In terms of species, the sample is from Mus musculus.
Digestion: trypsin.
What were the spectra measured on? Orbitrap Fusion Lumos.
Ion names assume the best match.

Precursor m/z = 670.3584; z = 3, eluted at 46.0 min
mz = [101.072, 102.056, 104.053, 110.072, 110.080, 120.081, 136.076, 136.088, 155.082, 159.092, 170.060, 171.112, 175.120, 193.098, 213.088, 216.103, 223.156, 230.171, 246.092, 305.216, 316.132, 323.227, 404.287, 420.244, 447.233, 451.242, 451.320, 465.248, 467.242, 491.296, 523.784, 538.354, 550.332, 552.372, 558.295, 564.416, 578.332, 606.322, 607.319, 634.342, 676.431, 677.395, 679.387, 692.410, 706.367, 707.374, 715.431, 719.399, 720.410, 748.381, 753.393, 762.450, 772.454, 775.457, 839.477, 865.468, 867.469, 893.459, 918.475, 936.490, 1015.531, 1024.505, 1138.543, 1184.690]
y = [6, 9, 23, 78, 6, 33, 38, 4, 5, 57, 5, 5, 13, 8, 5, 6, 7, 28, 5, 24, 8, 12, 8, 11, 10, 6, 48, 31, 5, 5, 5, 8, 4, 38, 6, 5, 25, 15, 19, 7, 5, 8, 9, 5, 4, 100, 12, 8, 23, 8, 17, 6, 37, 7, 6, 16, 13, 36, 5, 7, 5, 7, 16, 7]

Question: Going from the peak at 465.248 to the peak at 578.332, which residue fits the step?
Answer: The separation is 113.084, consistent with leucine or isoleucine (L/I) at residue mass 113.084.

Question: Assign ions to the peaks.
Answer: 451.320: y1+ +K(tmtpro), 552.372: y2+ +T, 715.431: y3+ +Y, 772.454: y4+ +G, 465.248: b1+ +(tmtpro)-C(cam), 578.332: b2+ +I, 707.374: b3+ +E, 893.459: b4+ +W, 1024.505: b5+ +M, 1138.543: b7+ +GG, 550.332: a2+, 679.387: a3+, 246.092: int. MGG, 316.132: int. EW, 102.056: imm(E), 104.053: imm(M), 136.076: imm(Y), 159.092: imm(W), 305.216: cleaved tag

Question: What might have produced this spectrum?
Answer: (tmtpro)-C(cam)IEWMGGVGYTK(tmtpro), secure, 99%